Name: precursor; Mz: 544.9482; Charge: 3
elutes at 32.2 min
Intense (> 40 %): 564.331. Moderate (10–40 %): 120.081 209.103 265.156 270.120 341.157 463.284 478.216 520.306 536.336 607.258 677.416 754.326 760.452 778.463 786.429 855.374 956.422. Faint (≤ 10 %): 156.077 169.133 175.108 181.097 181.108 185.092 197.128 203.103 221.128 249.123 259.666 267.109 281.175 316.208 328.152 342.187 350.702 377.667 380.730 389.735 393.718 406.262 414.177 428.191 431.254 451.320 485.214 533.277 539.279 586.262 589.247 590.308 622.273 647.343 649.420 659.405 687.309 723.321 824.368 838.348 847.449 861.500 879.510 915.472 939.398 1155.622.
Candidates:
* (tmtpro)-TGTITTFEHAHN | confident
Mods: a TMTpro tag on the N-terminus
Cleavages seen: 10 of 11
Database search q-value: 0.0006
Protein: Elongation factor 2 (Eef2, P58252)
Protein's organism: Mus musculus
Measured neutral mass: 1631.823 Da
Cleavage: one end was not made by the enzyme
Stretches of unproven order: H11-N12
Labelled peaks: 120.081 imm F; 175.108 internal TT-CO; 181.108 internal HA-CO; 185.092 internal TT-H2O; 203.103 internal TT; 209.103 internal HA; 221.128 internal TF-CO; 249.123 internal TF; 267.109 internal EH; 270.120 y(2)+; 341.157 y(3)+; 377.667 y(6)++; 406.262 b(1)+; 414.177 internal FEH; 428.191 y(7)++; 463.284 b(2)+; 478.216 y(4)+; 485.214 internal FEHA; 536.336 a(3)+; 564.331 b(3)+; 589.247 y(5)-H2O+; 607.258 y(5)+; 649.420 a(4)+; 659.405 b(4)-H2O+; 677.416 b(4)+; 754.326 y(6)+; 760.452 b(5)-H2O+; 778.463 b(5)+; 838.348 y(7)-NH3+; 855.374 y(7)+; 861.500 b(6)-H2O+; 879.510 b(6)+; 939.398 y(8)-NH3+; 956.422 y(8)+; 1155.622 b(8)+

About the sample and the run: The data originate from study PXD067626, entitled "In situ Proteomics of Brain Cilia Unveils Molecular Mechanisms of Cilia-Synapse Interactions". Sample: Mus musculus. Recorded for this sample: extract: streptavidin-enriched biotinylated proteins; fraction: fraction 4. Enzyme: trypsin. Fragmentation technique: HCD.